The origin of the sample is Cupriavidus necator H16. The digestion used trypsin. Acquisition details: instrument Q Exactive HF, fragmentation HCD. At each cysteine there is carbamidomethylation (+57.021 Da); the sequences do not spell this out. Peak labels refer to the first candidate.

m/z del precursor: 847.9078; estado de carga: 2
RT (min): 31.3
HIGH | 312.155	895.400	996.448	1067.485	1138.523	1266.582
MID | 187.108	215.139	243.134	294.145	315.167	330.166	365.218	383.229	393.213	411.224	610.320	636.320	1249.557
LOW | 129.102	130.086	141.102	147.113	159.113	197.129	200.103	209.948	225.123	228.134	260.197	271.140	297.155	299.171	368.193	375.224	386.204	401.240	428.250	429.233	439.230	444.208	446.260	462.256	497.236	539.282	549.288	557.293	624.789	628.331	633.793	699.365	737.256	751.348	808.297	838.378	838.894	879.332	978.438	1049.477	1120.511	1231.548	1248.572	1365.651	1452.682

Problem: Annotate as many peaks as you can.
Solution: 129.102 -> y1-H2O+; 130.086 -> y1-NH3+; 147.113 -> y1+; 159.113 -> int. SV-CO; 187.108 -> int. SV; 200.103 -> int. QA; 215.139 -> a2+; 225.123 -> b2-H2O+; 228.134 -> int. VQ; 243.134 -> b2+; 260.197 -> y2+; 271.140 -> int. QAA; 297.155 -> int. SVQ-H2O; 299.171 -> int. VQA; 312.155 -> b3-H2O+; 315.167 -> int. SVQ; 330.166 -> b3+; 375.224 -> y3+; 386.204 -> int. SVQA; 401.240 -> a4+; 411.224 -> b4-H2O+; 428.250 -> int. LSVQ; 429.233 -> b4+; 462.256 -> y4+; 539.282 -> b5-H2O+; 549.288 -> y5+; 557.293 -> b5+; 610.320 -> b6-H2O+; 624.789 -> y13-H2O++; 628.331 -> b6+; 633.793 -> y13++; 636.320 -> y6+; 699.365 -> b7+; 751.348 -> y7+; 838.378 -> y8+; 895.400 -> y9+; 978.438 -> y10-H2O+; 996.448 -> y10+; 1049.477 -> y11-H2O+; 1067.485 -> y11+; 1120.511 -> y12-H2O+; 1138.523 -> y12+; 1248.572 -> y13-H2O+; 1249.557 -> y13-NH3+; 1266.582 -> y13+; 1365.651 -> y14+; 1452.682 -> y15+

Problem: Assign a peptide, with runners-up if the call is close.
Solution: ELSVQAATGSN(deam)SSSDLK
Est. probability: 99%

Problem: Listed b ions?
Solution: b2, b3, b4, b5, b6 and b7.

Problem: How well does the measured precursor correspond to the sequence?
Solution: Calculated m/z: 847.9076; error: +0.2 ppm.

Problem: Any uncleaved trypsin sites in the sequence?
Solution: No.